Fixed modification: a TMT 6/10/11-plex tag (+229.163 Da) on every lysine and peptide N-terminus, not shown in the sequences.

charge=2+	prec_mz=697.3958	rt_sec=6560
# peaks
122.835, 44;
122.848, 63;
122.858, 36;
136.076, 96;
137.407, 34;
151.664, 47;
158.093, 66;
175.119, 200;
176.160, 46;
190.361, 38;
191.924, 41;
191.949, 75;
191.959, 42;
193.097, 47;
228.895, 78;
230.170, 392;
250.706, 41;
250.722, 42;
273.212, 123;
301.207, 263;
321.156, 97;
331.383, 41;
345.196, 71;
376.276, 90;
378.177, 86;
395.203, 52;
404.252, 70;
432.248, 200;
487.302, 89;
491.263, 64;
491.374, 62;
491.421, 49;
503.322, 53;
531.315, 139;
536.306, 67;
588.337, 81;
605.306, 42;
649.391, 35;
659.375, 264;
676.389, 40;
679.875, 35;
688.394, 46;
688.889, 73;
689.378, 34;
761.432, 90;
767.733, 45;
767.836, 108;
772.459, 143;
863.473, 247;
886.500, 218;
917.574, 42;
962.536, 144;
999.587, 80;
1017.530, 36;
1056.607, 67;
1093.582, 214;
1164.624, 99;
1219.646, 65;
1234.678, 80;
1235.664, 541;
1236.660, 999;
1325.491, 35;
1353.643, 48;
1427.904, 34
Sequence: AMVGALNLGYR 99%
Modifications: only the fixed ones
Chemical formula: C59[13C]4H105N16[15N]O16S
Theoretical neutral mass: 1392.7750 Da
Precursor mass error: +1.4 ppm
Share of listed intensity explained: 50%
Cleavages seen: 10 of 10
Fragment ions: 136.076: Y immonium | 158.093: y1-NH3 | 175.119: y1 | 230.170: whole tag | 273.212: a1 | 301.207: b1 | 321.156: y2-NH3 | 378.177: y3-NH3 | 395.203: y3 | 404.252: a2 | 432.248: b2 | 491.263: y4-NH3 | 503.322: a3 | 531.315: b3 | 588.337: b4 | 605.306: y5-NH3 | 659.375: b5 | 688.394: precursor-H2O²⁺ | 688.889: precursor-H2O²⁺ isotope | 772.459: b6 | 863.473: y8 | 886.500: b7 | 962.536: y9 | 999.587: b8 | 1056.607: b9 | 1093.582: y10

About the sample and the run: The biological source of the sample is Lacticaseibacillus rhamnosus. The sample: strain: BS-Pro-8 (KCTC 15876BP); material: bacterial vesicles (extracellular vesicles and cell-derived vesicles, pooled); method: TMT 6-plex, nano-LC C18, Orbitrap Exploris 480; tmt channels: extracellular vesicles and cell-derived vesicles. Protein cleavage by trypsin. Tandem mass spectra were obtained by HCD.